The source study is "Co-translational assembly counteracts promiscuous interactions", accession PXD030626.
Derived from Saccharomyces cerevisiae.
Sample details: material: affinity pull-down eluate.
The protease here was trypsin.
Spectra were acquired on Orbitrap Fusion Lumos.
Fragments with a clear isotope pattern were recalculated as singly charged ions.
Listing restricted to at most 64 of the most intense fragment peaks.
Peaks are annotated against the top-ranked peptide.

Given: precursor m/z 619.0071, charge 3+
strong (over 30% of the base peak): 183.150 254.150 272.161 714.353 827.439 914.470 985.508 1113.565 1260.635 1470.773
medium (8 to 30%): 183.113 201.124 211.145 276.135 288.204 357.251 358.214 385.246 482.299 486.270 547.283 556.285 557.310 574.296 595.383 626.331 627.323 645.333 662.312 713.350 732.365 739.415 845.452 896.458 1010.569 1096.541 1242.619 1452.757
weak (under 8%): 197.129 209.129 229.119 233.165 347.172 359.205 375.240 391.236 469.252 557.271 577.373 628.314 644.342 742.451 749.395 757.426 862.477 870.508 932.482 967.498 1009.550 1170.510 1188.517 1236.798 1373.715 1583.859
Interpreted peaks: no ion series assigned
Possible identities: not identified
Observed mass: 1853.999 Da